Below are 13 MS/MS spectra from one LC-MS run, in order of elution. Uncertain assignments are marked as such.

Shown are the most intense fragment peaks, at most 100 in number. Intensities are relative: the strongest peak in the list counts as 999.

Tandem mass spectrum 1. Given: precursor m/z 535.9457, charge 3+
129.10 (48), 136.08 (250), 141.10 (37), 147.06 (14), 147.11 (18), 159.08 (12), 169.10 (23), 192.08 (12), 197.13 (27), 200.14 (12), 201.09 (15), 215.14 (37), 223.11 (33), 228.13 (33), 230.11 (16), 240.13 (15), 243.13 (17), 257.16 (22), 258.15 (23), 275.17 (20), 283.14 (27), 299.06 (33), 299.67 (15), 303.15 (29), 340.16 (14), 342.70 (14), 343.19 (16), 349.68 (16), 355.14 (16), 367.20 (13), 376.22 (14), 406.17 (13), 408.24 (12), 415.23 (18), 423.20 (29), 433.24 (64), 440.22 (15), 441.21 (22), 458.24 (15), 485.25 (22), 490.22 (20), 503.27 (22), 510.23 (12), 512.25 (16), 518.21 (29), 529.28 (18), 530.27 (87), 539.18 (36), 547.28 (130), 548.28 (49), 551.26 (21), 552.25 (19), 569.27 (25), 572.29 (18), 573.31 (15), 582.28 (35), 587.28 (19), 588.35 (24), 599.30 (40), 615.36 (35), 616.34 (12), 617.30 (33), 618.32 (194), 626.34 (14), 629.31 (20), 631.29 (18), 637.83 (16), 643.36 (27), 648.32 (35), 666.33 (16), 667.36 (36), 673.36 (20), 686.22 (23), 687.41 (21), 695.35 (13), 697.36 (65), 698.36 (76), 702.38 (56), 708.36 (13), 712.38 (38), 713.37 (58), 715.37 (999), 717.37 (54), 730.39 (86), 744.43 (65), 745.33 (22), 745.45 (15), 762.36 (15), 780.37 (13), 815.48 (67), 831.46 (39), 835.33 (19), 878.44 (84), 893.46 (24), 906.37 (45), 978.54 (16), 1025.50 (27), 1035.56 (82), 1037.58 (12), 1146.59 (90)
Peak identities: 147.11 (y1); 588.35 (y4); 687.41 (y5); 744.43 (y6); 815.48 (y7); 408.24 (y7 2+); 978.54 (y8); 1035.56 (y9); 243.13 (b2); 129.10 (y1-H2O); 1146.59 (y10-NH3); 573.31 (y10-H2O 2+); 637.83 (y11-H2O 2+); 730.39 (y13-NH3 2+); 215.14 (a2); 530.27 (p-NH3 3+); 228.13 (int. AGV); 136.08 (imm Y)
Sequences that fit: {"ELAEQGYAGVE(+57.02)VRK": "70%"}
Precursor neutral mass: 1604.815 Da

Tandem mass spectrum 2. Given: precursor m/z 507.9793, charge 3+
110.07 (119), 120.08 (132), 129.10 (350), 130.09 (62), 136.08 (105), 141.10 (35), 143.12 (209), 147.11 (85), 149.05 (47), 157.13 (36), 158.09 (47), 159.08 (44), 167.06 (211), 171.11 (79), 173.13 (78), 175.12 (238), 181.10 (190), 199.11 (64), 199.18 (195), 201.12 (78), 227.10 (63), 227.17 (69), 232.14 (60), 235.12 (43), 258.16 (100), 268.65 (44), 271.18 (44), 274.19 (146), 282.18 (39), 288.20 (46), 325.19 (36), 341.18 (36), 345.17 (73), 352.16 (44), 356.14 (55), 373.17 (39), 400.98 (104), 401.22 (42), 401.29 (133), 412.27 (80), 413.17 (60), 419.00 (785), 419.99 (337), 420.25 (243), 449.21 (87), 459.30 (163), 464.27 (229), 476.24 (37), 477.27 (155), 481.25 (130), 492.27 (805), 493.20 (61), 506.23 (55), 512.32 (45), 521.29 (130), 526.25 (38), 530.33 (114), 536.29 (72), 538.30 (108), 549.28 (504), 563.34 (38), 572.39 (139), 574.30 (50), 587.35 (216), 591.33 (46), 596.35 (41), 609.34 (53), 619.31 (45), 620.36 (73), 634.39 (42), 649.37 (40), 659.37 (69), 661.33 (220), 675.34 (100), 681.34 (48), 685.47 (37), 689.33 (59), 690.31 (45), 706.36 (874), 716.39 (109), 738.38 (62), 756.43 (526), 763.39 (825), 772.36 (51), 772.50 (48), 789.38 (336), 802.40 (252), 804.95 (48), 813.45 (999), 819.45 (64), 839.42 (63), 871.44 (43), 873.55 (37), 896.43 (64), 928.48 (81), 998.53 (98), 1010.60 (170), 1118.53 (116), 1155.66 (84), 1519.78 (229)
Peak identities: 175.12 (y1); 459.30 (y3); 572.39 (y4); 685.47 (y5); 772.50 (y6); 873.55 (y7); 536.29 (b4); 268.65 (b4 2+); 649.37 (b5); 325.19 (b5 2+); 158.09 (y1-NH3); 819.45 (b7-H2O); 110.07 (imm H)
Sequences that fit: {"RIHELTSLIVK(+57.02)R": "40%"}
Precursor neutral mass: 1520.916 Da

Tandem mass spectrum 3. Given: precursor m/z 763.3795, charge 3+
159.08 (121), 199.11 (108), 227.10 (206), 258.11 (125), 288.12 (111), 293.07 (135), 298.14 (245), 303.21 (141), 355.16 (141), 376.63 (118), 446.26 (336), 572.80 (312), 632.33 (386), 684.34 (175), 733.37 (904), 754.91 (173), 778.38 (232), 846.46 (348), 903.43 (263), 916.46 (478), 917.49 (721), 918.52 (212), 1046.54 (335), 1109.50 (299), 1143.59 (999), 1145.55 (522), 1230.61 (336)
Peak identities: 446.26 (y3); 632.33 (y5); 733.37 (y6); 846.46 (y7); 917.49 (y8); 1046.54 (y9); 1143.59 (y10); 1230.61 (y11); 916.46 (y16 2+); 1145.55 (b12); 778.38 (b16 2+); 199.11 (int. PE-CO); 227.10 (int. PE); 258.11 (int. AAD); 288.12 (int. TAD); 298.14 (int. PEA)
Sequences that fit: {"AAADAGKTEDKSPEAITADLE(+57.02)K": "35%"}
Precursor neutral mass: 2287.117 Da

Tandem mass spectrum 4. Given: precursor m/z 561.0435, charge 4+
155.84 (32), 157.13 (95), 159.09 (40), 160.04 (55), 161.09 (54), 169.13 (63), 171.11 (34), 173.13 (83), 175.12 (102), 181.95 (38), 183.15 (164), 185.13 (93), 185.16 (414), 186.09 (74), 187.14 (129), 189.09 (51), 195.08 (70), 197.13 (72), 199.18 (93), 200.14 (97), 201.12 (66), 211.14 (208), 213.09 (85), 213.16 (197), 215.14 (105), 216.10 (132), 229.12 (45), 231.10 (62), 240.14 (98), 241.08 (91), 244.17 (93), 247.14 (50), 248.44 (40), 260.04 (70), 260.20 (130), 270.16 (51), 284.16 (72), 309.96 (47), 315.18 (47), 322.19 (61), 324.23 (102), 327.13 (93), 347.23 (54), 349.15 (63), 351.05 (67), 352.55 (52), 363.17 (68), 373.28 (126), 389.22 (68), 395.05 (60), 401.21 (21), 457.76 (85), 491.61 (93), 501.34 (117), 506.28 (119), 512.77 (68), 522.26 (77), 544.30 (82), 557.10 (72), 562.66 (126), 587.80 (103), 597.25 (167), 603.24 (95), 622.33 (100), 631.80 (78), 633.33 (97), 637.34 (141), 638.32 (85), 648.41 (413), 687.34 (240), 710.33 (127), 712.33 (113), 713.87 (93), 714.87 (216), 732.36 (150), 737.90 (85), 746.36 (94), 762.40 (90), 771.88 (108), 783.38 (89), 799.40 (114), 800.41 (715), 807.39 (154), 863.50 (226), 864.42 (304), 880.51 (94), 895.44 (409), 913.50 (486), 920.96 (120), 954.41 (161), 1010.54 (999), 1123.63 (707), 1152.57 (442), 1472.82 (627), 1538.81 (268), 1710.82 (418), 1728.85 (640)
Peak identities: 732.36 (y5); 895.44 (y6); 1152.57 (y8); 633.33 (y9 2+); 714.87 (y10 2+); 771.88 (y11 2+); 864.42 (y13 2+); 920.96 (y14 2+); 213.16 (b2); 1710.82 (y13-NH3); 185.16 (a2)
Sequences that fit: {"LVSTINANYIEKYEE(+57.02)NRK": "35%", "LVSTINANYIEKYE(+57.02)ENRK": "35%"}
The peaks do not settle the modification site.
Precursor neutral mass: 2240.145 Da

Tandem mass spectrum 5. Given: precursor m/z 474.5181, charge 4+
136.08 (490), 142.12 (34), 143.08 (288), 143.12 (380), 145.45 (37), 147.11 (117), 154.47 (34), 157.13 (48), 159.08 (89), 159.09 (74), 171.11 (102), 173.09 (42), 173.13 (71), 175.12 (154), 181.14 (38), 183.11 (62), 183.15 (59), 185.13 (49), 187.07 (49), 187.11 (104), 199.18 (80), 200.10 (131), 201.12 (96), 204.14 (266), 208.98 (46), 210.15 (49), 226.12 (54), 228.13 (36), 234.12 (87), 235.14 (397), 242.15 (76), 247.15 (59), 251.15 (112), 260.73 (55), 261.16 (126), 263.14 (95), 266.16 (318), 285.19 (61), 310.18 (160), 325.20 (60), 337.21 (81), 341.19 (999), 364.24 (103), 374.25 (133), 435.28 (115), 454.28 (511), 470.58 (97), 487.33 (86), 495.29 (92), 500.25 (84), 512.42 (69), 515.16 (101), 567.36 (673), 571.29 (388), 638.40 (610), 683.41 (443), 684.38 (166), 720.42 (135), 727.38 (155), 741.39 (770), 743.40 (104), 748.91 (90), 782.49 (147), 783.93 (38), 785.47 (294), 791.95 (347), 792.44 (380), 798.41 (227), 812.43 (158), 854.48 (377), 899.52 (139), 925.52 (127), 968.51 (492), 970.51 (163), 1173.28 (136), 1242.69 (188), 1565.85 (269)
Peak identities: 147.11 (y1); 341.19 (y2); 454.28 (y3); 567.36 (y4); 638.40 (y5); 785.47 (y6); 899.52 (y7); 791.95 (y13 2+); 143.08 (b2); 200.10 (b3); 1565.85 (y13-NH3); 242.15 (int. AGL); 500.25 (int. DRLD)
Sequences that fit: {"AAGLADRLDLNFALIH(+57.02)K": "45%", "AAGLADRLDLNFALIHK(+57.02)": "30%"}
The peaks do not settle the modification site.
Precursor neutral mass: 1894.043 Da

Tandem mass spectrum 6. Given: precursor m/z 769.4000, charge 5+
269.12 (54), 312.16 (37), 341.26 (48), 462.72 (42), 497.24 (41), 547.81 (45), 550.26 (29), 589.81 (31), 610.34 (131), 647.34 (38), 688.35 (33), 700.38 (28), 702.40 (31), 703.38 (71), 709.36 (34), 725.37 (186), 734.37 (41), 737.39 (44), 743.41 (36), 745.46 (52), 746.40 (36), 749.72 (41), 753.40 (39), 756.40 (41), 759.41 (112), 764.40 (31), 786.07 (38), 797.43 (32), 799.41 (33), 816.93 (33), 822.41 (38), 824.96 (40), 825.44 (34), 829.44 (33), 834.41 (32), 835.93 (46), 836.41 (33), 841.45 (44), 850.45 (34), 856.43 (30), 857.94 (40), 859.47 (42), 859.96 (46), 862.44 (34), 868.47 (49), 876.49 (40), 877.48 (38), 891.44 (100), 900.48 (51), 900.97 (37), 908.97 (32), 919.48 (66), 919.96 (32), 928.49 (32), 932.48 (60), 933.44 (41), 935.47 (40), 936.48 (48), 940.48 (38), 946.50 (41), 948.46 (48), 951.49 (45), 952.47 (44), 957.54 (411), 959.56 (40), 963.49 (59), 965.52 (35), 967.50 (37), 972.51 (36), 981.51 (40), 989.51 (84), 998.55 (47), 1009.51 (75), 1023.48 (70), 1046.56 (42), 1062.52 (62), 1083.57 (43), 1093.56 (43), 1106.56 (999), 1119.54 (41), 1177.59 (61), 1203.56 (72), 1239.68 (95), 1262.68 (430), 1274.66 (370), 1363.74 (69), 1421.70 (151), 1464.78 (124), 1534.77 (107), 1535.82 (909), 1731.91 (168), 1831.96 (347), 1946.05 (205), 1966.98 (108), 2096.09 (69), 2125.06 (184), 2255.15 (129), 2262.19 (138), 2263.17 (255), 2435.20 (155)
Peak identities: 610.34 (y5); 725.37 (y6); 1009.51 (y9); 1106.56 (y10); 1177.59 (y11); 1274.66 (y12); 932.48 (y17 2+); 876.49 (b8); 1421.70 (b13); 1534.77 (b14); 1062.52 (b19 2+); 746.40 (b20 3+); 963.49 (b27 3+); 935.47 (y8-NH3); 850.45 (y16-NH3 2+); 859.47 (b8-NH3); 2435.20 (b22-H2O); 269.12 (int. PGN); 497.24 (int. PGNID)
Sequences that fit: {"TLAHDKPIASEEEIKANEFIESLPAPGNIDGHQIR picked at isotope +3": "90%"}
Molecular formula: C168H267N47O56; Precursor neutral mass: 3841.964 Da (M+3 peak); Order not shown by the fragments: T1-I8, A9-E13, K15-E18, E21-L23, N28-I29, G31-R35

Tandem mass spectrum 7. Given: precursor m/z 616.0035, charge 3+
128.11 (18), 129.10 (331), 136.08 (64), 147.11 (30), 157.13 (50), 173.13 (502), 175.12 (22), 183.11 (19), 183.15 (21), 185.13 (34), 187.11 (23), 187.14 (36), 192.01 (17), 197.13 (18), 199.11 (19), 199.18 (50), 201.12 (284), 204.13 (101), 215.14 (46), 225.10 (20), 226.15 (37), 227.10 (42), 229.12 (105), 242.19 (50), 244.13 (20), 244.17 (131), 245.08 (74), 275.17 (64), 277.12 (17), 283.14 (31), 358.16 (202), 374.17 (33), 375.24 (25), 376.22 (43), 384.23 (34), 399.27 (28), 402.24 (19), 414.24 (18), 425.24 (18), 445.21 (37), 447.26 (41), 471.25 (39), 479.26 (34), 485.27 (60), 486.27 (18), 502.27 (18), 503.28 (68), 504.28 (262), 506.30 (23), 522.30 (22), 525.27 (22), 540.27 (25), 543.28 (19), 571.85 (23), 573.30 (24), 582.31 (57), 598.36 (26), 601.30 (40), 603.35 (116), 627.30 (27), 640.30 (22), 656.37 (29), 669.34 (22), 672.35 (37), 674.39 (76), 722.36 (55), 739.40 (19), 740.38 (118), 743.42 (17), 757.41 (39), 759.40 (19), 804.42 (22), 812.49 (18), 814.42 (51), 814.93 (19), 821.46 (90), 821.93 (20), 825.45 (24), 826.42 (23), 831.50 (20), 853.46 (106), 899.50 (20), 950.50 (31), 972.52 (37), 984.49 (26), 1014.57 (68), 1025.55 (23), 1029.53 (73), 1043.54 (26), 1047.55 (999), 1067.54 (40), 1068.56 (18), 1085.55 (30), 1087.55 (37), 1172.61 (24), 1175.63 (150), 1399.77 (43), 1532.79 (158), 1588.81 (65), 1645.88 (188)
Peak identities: no assignments
Sequences that fit: unidentified
Precursor neutral mass: 1844.989 Da

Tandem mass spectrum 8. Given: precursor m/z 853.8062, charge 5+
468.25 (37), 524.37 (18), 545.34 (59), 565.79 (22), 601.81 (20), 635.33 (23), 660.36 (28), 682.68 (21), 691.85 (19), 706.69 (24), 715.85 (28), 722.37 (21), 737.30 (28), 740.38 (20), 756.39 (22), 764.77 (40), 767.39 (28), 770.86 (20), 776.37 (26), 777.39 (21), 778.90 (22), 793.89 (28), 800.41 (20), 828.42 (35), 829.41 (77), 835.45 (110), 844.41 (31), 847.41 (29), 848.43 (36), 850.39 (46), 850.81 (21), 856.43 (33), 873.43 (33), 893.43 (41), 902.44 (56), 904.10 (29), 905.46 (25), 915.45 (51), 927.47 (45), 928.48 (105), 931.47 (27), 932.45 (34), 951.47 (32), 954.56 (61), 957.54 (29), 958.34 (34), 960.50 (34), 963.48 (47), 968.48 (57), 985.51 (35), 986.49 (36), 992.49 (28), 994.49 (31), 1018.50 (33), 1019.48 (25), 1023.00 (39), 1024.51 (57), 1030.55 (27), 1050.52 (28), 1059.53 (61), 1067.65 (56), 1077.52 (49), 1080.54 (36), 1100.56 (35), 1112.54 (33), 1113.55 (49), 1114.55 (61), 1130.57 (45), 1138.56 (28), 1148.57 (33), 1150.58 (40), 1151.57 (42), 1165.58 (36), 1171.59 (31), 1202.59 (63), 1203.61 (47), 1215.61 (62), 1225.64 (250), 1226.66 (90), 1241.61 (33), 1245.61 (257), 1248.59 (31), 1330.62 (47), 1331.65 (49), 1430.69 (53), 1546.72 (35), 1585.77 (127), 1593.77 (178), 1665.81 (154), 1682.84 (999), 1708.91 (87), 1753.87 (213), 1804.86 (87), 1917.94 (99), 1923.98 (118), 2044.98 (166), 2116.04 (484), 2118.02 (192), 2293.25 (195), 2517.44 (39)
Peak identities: 737.30 (y5); 850.39 (y6); 963.48 (y7); 1077.52 (y8); 1148.57 (y9); 1245.61 (y10); 691.85 (y11 2+); 1593.77 (y13); 992.49 (y16 2+); 1241.61 (y20 2+); 932.45 (y23 3+); 1059.53 (y8-H2O); 1130.57 (y9-H2O); 1112.54 (y18-NH3 2+)
Sequences that fit: {"HVDDSSSNDKLSALSPELQQEFKDPNHPANLIC(+57.02)ELC(+57.02)R picked at isotope +1": "55%", "HVDDSSSN(+0.98)DKLSALSPELQQEFKDPNHPANLIC(+57.02)ELC(+57.02)R": "30%"}
Deamidation and a 13C precursor both add about 1 Da.
Precursor neutral mass: 4263.995 Da (M+1 peak)

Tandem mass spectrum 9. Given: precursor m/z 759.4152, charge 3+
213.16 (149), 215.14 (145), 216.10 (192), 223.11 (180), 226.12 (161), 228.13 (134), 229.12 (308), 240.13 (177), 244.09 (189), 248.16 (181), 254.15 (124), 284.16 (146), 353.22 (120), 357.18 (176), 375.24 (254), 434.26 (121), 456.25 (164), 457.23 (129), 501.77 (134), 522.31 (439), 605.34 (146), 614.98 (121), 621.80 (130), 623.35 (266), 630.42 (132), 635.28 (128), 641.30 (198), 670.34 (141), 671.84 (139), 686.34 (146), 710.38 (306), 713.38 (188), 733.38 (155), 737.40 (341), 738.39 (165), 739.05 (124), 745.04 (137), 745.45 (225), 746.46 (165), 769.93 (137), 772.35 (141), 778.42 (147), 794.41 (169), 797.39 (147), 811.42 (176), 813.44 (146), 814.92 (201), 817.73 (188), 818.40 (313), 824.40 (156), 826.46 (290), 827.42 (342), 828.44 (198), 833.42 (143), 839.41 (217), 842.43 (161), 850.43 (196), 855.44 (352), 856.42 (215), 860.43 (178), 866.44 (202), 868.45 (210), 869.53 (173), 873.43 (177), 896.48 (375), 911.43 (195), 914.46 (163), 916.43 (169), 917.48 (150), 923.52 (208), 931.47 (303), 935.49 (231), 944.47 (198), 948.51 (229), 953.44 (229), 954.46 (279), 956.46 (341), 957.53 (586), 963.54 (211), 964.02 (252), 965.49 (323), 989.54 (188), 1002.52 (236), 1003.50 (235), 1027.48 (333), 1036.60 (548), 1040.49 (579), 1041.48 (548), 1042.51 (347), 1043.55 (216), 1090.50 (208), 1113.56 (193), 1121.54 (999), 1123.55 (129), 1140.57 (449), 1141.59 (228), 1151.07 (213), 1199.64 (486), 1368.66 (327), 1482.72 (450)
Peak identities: 248.16 (y2); 434.26 (y4); 710.38 (y6); 839.41 (y7); 953.44 (y8); 1040.49 (y9); 229.12 (b2); 357.18 (b3); 456.25 (b4); 713.38 (b6); 826.46 (b7); 923.52 (b8); 1036.60 (b9); 1121.54 (y10-H2O); 284.16 (b5-NH3 2+)
Sequences that fit: {"VEQVKELPLVVSNEFESVTK picked at isotope +2": "99%"}
Molecular formula: C102H168N24O34; Precursor neutral mass: 2275.224 Da (M+2 peak); Order not shown by the fragments: V1-E2, K5-E6, F15-E16, S17-V18, T19-K20

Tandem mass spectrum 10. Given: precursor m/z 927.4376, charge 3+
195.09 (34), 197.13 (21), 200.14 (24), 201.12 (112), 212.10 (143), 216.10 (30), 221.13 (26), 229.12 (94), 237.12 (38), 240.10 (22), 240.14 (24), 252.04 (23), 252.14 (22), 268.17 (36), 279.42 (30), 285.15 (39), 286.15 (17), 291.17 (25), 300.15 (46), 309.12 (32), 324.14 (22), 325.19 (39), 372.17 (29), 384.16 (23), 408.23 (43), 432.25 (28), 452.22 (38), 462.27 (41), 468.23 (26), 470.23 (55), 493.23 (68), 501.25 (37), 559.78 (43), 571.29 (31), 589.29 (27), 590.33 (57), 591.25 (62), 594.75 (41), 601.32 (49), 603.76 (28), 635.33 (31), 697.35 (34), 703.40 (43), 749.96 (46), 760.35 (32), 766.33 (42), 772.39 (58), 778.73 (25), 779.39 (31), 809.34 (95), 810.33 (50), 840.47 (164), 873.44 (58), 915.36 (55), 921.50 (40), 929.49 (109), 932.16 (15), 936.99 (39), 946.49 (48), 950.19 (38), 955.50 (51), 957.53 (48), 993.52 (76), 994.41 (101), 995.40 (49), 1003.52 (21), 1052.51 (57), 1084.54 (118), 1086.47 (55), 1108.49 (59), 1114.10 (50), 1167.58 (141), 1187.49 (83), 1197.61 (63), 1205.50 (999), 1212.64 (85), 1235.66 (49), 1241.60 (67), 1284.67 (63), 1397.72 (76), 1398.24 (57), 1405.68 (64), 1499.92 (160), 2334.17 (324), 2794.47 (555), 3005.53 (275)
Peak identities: 291.17 (y3); 493.23 (y5); 809.34 (y9); 994.41 (y12); 1205.50 (y14); 229.12 (b2); 300.15 (b3); 601.32 (b6); 873.44 (b9); 1084.54 (b11); 1197.61 (b12); 195.09 (y4-NH3 2+); 1187.49 (y14-H2O); 594.75 (y14-NH3 2+); 470.23 (b5-H2O); 201.12 (a2); 325.19 (int. PNI)
Sequences that fit: {"DIASTLANSPNITYLPNGGAGGSDSDGSK picked at isotope +1": "90%"}
Molecular formula: C115H183N33O47; Precursor neutral mass: 2779.291 Da (M+1 peak); Order not shown by the fragments: D1-I2, S4-L6, A7-S9, P10-N11, T13-L15, P16-N17, G18-A20, G21-D24, S25-D26, G27-K29

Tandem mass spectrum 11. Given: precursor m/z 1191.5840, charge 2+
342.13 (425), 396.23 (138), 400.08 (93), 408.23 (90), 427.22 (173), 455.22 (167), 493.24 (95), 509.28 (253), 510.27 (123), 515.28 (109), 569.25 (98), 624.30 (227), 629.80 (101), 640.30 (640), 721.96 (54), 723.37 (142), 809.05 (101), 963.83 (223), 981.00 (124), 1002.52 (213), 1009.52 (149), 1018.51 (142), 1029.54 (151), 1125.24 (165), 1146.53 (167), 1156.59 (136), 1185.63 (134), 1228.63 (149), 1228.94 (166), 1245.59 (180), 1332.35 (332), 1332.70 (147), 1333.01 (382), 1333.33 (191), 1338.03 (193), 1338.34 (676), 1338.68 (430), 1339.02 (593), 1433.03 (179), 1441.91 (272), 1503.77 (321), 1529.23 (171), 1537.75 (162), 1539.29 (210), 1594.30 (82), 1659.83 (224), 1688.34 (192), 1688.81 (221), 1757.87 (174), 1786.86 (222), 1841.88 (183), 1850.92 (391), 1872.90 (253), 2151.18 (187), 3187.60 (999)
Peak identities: 408.23 (y3); 509.28 (y4); 624.30 (y5); 723.37 (y6); 1146.53 (b10); 1245.59 (b11); 1757.87 (b15); 1872.90 (b16)
Sequences that fit: {"SERYPEAAQNVNWLVDTFNK picked at isotope +1": "90%"}
Molecular formula: C106H157N29O34; Precursor neutral mass: 2381.153 Da (M+1 peak); Order not shown by the fragments: S1-N10, N12-L14, F18-K20

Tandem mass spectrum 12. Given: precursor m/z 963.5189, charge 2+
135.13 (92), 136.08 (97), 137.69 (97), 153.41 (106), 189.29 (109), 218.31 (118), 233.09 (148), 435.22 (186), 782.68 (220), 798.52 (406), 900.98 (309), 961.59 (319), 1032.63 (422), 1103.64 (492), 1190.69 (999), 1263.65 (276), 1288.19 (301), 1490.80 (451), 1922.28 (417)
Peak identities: 798.52 (y8); 961.59 (y9); 1032.63 (y10); 1103.64 (y11); 1190.69 (y12); 1490.80 (y14); 435.22 (b4); 136.08 (imm Y)
Sequences that fit: {"YGLTNWSAAYAVGLLVAR picked at isotope +1": "90%"}
Molecular formula: C90H137N23O24; Precursor neutral mass: 1925.023 Da (M+1 peak); Order not shown by the fragments: Y1-T4, N5-W6, A11-R18

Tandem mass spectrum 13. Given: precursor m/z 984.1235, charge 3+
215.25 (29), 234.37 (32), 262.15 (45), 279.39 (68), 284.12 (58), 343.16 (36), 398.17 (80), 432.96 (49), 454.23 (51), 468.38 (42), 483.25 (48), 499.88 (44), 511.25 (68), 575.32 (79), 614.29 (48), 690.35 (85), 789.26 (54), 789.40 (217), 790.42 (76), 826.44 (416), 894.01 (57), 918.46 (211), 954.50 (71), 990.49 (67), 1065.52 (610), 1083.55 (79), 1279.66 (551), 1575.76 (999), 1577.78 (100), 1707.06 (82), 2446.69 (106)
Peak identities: 262.15 (y2); 575.32 (y5); 690.35 (y6); 789.40 (y7); 918.46 (y8); 1065.52 (y9); 1575.76 (y14); 284.12 (int. PGE); 398.17 (int. PGEN); 511.25 (int. PGENL)
Sequences that fit: {"GSSWEAAVEDGWVPGENLFEVDEAISR picked at isotope +1": "90%"}
Molecular formula: C130H189N33O46; Precursor neutral mass: 2949.349 Da (M+1 peak); Order not shown by the fragments: G1-V13, P14-L18, E23-I25, S26-R27

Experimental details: Species of origin: Candida albicans. Conditions of this sample: strain: T0; genotype: wild type; material: cells; medium: YPD; time: exponential phase (OD 1.0-1.5). Proteins were cut into peptides with trypsin. The instrument was Q Exactive.